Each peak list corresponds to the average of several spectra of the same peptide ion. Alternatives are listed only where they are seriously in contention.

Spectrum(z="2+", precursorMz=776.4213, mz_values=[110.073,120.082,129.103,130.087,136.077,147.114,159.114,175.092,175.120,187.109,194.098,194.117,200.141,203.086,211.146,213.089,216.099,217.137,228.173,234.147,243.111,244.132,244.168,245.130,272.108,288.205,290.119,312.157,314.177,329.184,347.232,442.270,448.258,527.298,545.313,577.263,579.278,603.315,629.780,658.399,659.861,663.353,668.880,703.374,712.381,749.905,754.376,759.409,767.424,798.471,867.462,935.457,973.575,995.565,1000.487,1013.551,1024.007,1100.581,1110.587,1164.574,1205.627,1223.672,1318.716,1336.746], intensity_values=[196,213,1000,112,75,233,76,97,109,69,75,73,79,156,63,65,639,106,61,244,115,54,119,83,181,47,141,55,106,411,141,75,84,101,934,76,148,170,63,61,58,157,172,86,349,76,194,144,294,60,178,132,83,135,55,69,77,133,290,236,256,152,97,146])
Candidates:
1) SQLIDKIAAGADISK + a sodium ion in place of a proton (+21.982 Da) (site open) | 0.99
Protein: DNA-binding protein HU-beta (hupB, P0ACF4)
Ions assigned:
m/z 129.103: y1-H2O
m/z 130.087: y1-NH3
m/z 147.114: y1
m/z 216.099: b2
m/z 234.147: y2
m/z 312.157: b3-NH3
m/z 329.184: b3
m/z 347.232: y3
m/z 442.270: b4
m/z 579.278: b5
m/z 603.315: b12 2+
m/z 659.861: b13 2+
m/z 668.880: y13 2+
m/z 703.374: b14 2+
m/z 767.424: precursor-H2O 2+
m/z 973.575: y10
m/z 1110.587: y11
m/z 1205.627: b12
m/z 1223.672: y12
m/z 1318.716: b13
m/z 1336.746: y13

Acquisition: Species: Escherichia coli. Method used for fragmentation: HCD.